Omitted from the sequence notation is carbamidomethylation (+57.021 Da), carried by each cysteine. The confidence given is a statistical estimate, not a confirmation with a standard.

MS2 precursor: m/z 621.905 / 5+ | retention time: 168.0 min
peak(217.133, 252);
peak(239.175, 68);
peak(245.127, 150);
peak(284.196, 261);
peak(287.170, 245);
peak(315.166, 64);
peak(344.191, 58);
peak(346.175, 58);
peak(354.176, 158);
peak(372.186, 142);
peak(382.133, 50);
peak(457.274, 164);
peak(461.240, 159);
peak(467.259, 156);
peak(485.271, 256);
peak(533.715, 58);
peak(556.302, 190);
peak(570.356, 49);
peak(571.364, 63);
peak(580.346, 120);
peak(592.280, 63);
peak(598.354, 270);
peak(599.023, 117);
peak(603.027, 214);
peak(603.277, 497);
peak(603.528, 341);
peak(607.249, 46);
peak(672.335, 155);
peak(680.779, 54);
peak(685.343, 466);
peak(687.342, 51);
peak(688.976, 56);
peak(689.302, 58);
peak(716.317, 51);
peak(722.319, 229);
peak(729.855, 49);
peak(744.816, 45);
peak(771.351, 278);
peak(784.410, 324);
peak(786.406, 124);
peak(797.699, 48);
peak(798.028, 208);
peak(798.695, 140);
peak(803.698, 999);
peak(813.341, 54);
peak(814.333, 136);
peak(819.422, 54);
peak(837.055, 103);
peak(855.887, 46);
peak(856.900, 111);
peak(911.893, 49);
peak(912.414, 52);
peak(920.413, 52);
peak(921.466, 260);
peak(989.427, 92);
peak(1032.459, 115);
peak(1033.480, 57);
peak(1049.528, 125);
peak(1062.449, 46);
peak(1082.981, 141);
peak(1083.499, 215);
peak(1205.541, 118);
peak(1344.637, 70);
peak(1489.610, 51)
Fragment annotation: 556.302 is y4, 685.343 is y5 +E, 784.410 is y6 +V, 921.466 is y7 +H, 461.240 is y7(2+), 1049.528 is y8 +Q, 672.335 is y10(2+) +FF, 729.855 is y11(2+) +D, 855.887 is y13(2+) +DH, 920.413 is y14(2+) +E, 1032.459 is y16(2+) +SH, 1082.981 is y17(2+) +T, 722.319 is y17(3+), 771.351 is y18(3+) +F, 803.698 is y19(3+) +P, 315.166 is b4, 372.186 is b5 +G, 485.271 is b6 +I, 598.354 is b7 +L, 911.893 is y14-17(2+), 354.176 is b5-18, 467.259 is b6-18, 580.346 is b7-18, 287.170 is a4, 344.191 is a5, 457.274 is a6, 570.356 is a7, 217.133 is internal-PF-28, 245.127 is internal-PF, 284.196 is internal-IGI, 346.175 is internal-PFT, 382.133 is internal-HED
Best match: SGGIGILVPFTSHEDHDFFQHVEMHLR - confident
Modifications: none
Formula: C140H205N39O40S
Bonds covered: 17 of 26
Protein match: Splicing factor 3B subunit 3 (SF3B3, Q15393)
Residues: 1123-1149
Taxon: Homo sapiens

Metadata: The sample was sourced from Homo sapiens. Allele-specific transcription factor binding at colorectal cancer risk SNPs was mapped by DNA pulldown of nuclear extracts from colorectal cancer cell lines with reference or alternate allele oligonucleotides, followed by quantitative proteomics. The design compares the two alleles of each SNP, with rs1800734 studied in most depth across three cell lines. Sample details: strain: LoVo. The fragments were produced by HCD.